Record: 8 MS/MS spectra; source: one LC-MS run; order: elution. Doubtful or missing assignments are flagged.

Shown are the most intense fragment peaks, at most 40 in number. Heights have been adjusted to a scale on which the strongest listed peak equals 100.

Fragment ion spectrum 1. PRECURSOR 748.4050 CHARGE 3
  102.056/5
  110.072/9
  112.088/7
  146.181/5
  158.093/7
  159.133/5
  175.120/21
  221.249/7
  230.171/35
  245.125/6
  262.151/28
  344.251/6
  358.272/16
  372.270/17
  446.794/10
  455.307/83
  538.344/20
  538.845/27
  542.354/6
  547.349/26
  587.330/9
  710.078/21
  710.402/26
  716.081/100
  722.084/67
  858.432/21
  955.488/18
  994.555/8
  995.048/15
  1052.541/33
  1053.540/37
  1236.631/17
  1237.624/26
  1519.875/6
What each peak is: 175.120 = y1, 262.151 = y2, 858.432 = y8, 955.488 = y9, 1052.541 = y10, 1236.631 = y12, 372.270 = b2++, 158.093 = y1-NH3, 245.125 = y2-NH3, 455.307 = b4-H3PO4++, 547.349 = b6-H3PO4++, 587.330 = b6-H2O++, 102.056 = Imm-E, 112.088 = Imm-R-NH3, 230.171 = cleaved tag, 1053.540 = y10 M+1
Sequence: (+229.16)-RK(+229.16)PS(+79.97)PSPPPPTATESR
Assignment confidence: 0.90
Monoisotopic mass: 2242.1877 Da
Species: Mus musculus
Measured neutral mass: 2242.193 Da

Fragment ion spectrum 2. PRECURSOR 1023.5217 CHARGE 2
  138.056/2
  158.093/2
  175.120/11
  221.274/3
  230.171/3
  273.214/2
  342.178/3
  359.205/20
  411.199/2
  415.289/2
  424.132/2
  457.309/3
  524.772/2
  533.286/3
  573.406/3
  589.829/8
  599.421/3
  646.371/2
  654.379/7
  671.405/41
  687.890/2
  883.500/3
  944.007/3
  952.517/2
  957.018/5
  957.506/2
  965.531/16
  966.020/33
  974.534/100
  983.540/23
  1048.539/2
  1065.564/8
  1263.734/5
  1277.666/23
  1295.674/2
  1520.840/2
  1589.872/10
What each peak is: 175.120 = y1, 359.205 = y3, 457.309 = b2, 671.405 = b4, 1065.564 = b8, 533.286 = b8++, 589.829 = b9++, 646.371 = b10++, 1520.840 = b12, 158.093 = y1-NH3, 342.178 = y3-NH3, 883.500 = y8-H3PO4, 1277.666 = y12-H3PO4, 654.379 = b4-NH3, 1048.539 = b8-NH3, 524.772 = b8-NH3++, 687.890 = b11-H2O++, 1589.872 = b13-H3PO4, 273.214 = a1, 974.534 = precursor-H3PO4++, 230.171 = cleaved tag
Sequence: (+229.16)-ARVDHGAEIITQS(+79.97)PSR
Assignment confidence: 0.95
Monoisotopic mass: 2045.0258 Da
Species: Mus musculus
Measured neutral mass: 2045.029 Da

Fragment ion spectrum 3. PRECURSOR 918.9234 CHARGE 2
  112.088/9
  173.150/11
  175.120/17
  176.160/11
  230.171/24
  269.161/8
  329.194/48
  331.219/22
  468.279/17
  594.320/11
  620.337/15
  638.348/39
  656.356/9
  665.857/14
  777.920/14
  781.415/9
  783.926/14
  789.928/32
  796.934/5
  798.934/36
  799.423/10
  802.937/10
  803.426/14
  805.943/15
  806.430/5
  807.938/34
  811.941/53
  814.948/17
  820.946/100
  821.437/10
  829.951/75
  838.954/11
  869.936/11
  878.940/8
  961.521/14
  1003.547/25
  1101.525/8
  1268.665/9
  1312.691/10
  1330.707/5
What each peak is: 175.120 = y1, 329.194 = y3, 1101.525 = y10, 331.219 = b1, 468.279 = b2, 1003.547 = y10-H3PO4, 638.348 = b4-H3PO4, 869.936 = precursor-H3PO4++, 112.088 = Imm-R-NH3, 230.171 = cleaved tag
Sequence: (+229.16)-THTS(+79.97)PPRAPSS(+79.97)PGR
Assignment confidence: 0.75
Could also be: (+229.16)-THTS(+79.97)PPRAPS(+79.97)SPGR (0.10)
Too few site-determining ions to place the modification firmly.
Species: Mus musculus
Measured neutral mass: 1835.832 Da

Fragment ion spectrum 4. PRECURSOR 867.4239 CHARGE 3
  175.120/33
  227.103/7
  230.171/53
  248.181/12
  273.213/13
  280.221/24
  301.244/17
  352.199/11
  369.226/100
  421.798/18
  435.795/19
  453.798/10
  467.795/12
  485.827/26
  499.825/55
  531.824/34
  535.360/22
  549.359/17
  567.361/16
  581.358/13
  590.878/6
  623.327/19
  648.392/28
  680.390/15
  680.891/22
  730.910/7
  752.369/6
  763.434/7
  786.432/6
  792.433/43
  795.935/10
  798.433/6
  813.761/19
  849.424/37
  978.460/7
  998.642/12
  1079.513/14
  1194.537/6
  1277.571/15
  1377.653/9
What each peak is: 175.120 = y1, 369.226 = y3, 467.795 = b4++, 531.824 = b5++, 581.358 = b6++, 352.199 = y3-NH3, 623.327 = y6-H3PO4, 752.369 = y7-H3PO4, 849.424 = y8-H3PO4, 978.460 = y9-H3PO4, 1079.513 = y10-H3PO4, 1194.537 = y11-H3PO4, 998.642 = b5-CH4SO, 230.171 = cleaved tag
Sequence: (+229.16)-K(+229.16)M(+15.99)SLQVM(+15.99)DTEPEGQS(+79.97)PPR
Assignment confidence: 0.99
Monoisotopic mass: 2599.2429 Da
Species: Mus musculus
Measured neutral mass: 2599.250 Da

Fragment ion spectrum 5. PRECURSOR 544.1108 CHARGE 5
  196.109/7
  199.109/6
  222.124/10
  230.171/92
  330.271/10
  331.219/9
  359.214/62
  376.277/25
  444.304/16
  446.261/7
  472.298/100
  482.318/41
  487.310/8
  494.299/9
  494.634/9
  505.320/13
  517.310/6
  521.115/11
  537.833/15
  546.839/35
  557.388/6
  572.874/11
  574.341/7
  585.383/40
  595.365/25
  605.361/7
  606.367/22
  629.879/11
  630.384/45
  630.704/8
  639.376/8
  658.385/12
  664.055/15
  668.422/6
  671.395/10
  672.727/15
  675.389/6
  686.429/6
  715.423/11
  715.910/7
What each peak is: 376.277 = y1, 505.320 = y2, 606.367 = y3, 482.318 = y4++, 546.839 = y5++, 595.365 = y6++, 359.214 = b1, 472.298 = b2, 585.383 = b3, 686.429 = b4, 572.874 = b6++, 630.384 = b7++, 487.310 = y2-H2O, 537.833 = y5-H2O++, 629.879 = y7-H3PO4++, 668.422 = b4-H2O, 715.423 = b9-H3PO4++, 331.219 = a1, 444.304 = a2, 557.388 = a3, 574.341 = internal-TK(+229.16)D, 675.389 = internal-TTK(+229.16)D, 230.171 = cleaved tag
Sequence: (+229.16)-ELITTK(+229.16)DTS(+79.97)PEK(+229.16)TEK(+229.16)
Assignment confidence: 0.90
Could also be: (+229.16)-ELITTK(+229.16)DT(+79.97)SPEK(+229.16)TEK(+229.16) (0.10)
Too few site-determining ions to place the modification firmly.
Monoisotopic mass: 2715.5119 Da
Species: Mus musculus
Measured neutral mass: 2715.518 Da

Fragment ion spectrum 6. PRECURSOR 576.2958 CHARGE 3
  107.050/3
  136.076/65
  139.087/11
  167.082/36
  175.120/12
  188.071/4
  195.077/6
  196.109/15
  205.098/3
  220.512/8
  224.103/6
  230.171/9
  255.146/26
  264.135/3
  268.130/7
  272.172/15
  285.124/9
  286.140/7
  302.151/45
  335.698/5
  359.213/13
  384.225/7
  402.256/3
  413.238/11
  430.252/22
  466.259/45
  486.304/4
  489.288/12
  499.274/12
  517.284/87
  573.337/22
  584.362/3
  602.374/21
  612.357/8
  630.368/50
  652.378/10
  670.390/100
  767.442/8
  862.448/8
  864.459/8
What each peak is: 175.120 = y1, 272.172 = y2, 486.304 = y4, 573.337 = y5, 670.390 = y6, 335.698 = y6++, 767.442 = y7, 384.225 = y7++, 359.213 = b1, 430.252 = b2, 517.284 = b3, 630.368 = b4, 255.146 = y2-NH3, 652.378 = y6-H2O, 499.274 = b3-H2O, 612.357 = b4-H2O, 862.448 = b6-H3PO4, 402.256 = a2, 489.288 = a3, 602.374 = a4, 268.130 = internal-PST-H2O, 286.140 = internal-PST, 136.076 = Imm-Y, 230.171 = cleaved tag
Sequence: (+229.16)-EASLYS(+79.97)PPSTLPR
Assignment confidence: 0.99
Monoisotopic mass: 1725.8542 Da
Species: Mus musculus
Measured neutral mass: 1725.866 Da

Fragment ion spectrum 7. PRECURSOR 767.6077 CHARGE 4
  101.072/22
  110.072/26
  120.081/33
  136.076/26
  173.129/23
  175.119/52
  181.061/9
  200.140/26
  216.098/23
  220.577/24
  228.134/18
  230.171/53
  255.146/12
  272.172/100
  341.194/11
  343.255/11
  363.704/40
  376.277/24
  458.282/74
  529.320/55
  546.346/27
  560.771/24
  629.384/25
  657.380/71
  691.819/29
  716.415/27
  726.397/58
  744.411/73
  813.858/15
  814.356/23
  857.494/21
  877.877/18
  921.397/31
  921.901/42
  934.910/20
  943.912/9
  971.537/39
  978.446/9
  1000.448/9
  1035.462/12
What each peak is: 175.119 = y1, 272.172 = y2, 343.255 = b1, 458.282 = b2, 529.320 = b3, 657.380 = b4, 744.411 = b5, 857.494 = b6, 971.537 = b7, 255.146 = y2-NH3, 341.194 = y3-H3PO4, 726.397 = b5-H2O, 629.384 = a4, 716.415 = a5, 200.140 = internal-LN-CO, 216.098 = internal-QS, 228.134 = internal-LN, 101.072 = Imm-Q, 120.081 = Imm-F, 136.076 = Imm-Y, 230.171 = cleaved tag
Sequence: (+229.16)-LDAQSLNLSQEDFDRYMSGQTS(+79.97)PR
Assignment confidence: 0.75
Could also be: (+229.16)-LDAQSLNLSQEDFDRYMS(+79.97)GQTSPR (0.05)
Too few site-determining ions to place the modification firmly.
Measured neutral mass: 3066.402 Da

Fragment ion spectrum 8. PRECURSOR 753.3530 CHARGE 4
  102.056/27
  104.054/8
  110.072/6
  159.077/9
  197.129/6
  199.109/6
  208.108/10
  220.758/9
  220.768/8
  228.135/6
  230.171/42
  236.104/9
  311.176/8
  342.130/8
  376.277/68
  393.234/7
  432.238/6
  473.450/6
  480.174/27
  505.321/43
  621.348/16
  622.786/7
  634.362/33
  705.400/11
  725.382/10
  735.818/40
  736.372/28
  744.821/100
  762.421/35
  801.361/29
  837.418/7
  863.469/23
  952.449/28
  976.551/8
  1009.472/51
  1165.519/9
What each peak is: 376.277 = y1, 505.321 = y2, 634.362 = y3, 705.400 = y4, 762.421 = y5, 863.469 = y6, 432.238 = y6++, 976.551 = y7, 393.234 = b1, 621.348 = b3, 736.372 = b4, 837.418 = b5, 952.449 = b6, 1009.472 = b7, 1165.519 = b9-H3PO4, 159.077 = internal-TG, 342.130 = internal-PED, 102.056 = Imm-E, 104.054 = Imm-M, 230.171 = cleaved tag
Sequence: (+229.16)-YVEDTDGSS(+79.97)PEDLM(+15.99)AVLTGAEEK(+229.16)
Assignment confidence: 0.90
Could also be: (+229.16)-YVEDTDGS(+79.97)SPEDLM(+15.99)AVLTGAEEK(+229.16) (0.10)
Too few site-determining ions to place the modification firmly.
Monoisotopic mass: 3009.3819 Da
Species: Mus musculus
Measured neutral mass: 3009.383 Da

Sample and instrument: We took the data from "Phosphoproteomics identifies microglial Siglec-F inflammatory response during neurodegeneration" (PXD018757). Species of origin: Mus musculus. Sample details: method: TMT labelled, phosphopeptide enrichment, LC-MS/MS. The proteins had been digested by trypsin. Fragment ions were generated by HCD.